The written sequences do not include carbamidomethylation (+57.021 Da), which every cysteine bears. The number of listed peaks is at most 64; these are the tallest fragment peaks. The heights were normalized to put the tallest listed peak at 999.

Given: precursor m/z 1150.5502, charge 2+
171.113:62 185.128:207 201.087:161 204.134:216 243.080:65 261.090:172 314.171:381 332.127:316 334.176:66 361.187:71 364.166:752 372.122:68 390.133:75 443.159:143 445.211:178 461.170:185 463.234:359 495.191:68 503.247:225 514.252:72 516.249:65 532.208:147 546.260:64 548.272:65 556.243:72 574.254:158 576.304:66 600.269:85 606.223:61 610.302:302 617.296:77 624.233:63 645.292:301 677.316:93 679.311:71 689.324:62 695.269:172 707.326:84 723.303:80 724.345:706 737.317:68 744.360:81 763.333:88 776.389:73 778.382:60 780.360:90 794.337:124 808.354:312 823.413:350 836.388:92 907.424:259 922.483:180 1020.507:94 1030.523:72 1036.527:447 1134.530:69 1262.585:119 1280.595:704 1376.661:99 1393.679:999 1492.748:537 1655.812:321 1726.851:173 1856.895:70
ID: LAEMEAYVLEN(deam)NVVNFVCGK (confidence 95%); alternatively LAEMEAYVLENN(deam)VVNFVCGK (confidence 5%)
Same sequence; the site is what is uncertain.
Molecular formula: C101H158N24O33S2; Error: -0.3 ppm; Share of listed intensity explained: 81%; Cleavages seen: 16 of 19; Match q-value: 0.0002; Protein match: Trigger factor (tig, Q0KBK5); Position in protein: 410-429; Taxon: Cupriavidus necator; Precursor neutral mass: 2299.086 Da; Stretches of unproven order: L1-A2, E10-N11, G19-K20
Fragment assignments (top candidate):
171.113 62 unassigned
185.128 207 b2
201.087 161 AE internal
204.134 216 y2
243.080 65 EM-H2O internal
261.090 172 EM internal
314.171 381 b3
332.127 316 AEM internal
334.176 66 AYV internal
361.187 71 VNF internal
364.166 752 y3
372.122 68 EME-H2O internal
390.133 75 EME internal
443.159 143 unassigned
445.211 178 b4
461.170 185 AEME internal
463.234 359 y4
495.191 68 MEAY internal
503.247 225 unassigned
514.252 72 unassigned
516.249 65 unassigned
532.208 147 unassigned
546.260 64 a5
548.272 65 unassigned
556.243 72 b5-H2O
574.254 158 b5
576.304 66 unassigned
600.269 85 unassigned
606.223 61 unassigned
610.302 302 y5
617.296 77 a6
624.233 63 unassigned
645.292 301 b6
677.316 93 unassigned
679.311 71 unassigned
689.324 62 unassigned
695.269 172 unassigned
707.326 84 y6-NH3
723.303 80 unassigned
724.345 706 y6
737.317 68 unassigned
744.360 81 unassigned
763.333 88 unassigned
776.389 73 unassigned
778.382 60 unassigned
780.360 90 a7
794.337 124 unassigned
808.354 312 b7
823.413 350 y7
836.388 92 unassigned
907.424 259 b8
922.483 180 y8
1020.507 94 b9
1030.523 72 unassigned
1036.527 447 y9
1134.530 69 y10-NH3
1262.585 119 y11-H2O
1280.595 704 y11
1376.661 99 y12-NH3
1393.679 999 y12
1492.748 537 y13
1655.812 321 y14
1726.851 173 y15
1856.895 70 unassigned

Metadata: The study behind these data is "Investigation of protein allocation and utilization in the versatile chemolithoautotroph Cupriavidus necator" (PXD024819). Source species: Cupriavidus necator H16. Sample conditions: strain: H16 (DSM 428); genome: GCA_000009285.2; material: whole cells; setting: chemostat steady state; medium: minimal medium, ammonium limitation (fructose carbon source); dilution rate: 0.25 per hour. The peptides result from digestion with trypsin. Instrument = Q Exactive HF; fragmentation = HCD.